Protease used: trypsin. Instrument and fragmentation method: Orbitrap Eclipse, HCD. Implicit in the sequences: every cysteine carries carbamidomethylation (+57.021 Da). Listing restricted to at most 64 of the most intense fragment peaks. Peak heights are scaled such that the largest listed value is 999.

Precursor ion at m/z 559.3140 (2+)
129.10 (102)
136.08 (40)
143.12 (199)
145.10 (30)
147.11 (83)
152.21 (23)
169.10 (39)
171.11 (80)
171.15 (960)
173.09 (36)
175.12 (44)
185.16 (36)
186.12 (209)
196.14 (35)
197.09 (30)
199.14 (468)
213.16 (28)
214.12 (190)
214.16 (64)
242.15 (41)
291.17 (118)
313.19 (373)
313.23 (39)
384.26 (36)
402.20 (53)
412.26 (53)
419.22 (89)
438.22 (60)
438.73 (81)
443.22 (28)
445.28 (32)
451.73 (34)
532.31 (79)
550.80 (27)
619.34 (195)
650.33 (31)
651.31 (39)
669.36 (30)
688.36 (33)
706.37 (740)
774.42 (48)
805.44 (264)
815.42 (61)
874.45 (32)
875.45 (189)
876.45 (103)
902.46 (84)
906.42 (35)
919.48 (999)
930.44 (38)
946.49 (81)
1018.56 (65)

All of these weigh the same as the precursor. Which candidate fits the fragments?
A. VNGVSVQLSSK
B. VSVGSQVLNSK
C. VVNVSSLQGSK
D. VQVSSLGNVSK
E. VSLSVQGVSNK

Answer: C
Matched ions (b and y): 3 for A, 2 for B, 12 for C, 2 for D and 2 for E.

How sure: 99%
Ion assignments: 919.48 [y9] | 171.15 [a2] | 706.37 [y7] | 199.14 [b2] | 313.19 [b3] | 805.44 [y8] | 186.12 [internal VN-CO] | 619.34 [y6] | 214.12 [internal VN] | 291.17 [y3] | 129.10 [y1-H2O] | 419.22 [y4] | 902.46 [y9-NH3] | 147.11 [y1] | 532.31 [y5] | 1018.56 [y10] | 214.16 [internal LQ-CO] | 412.26 [b4] | 402.20 [y4-NH3] | 242.15 [internal LQ] | 384.26 [a4] | 451.73 [y9-NH3++] | 688.36 [y7-H2O] | 550.80 [prec-NH3++]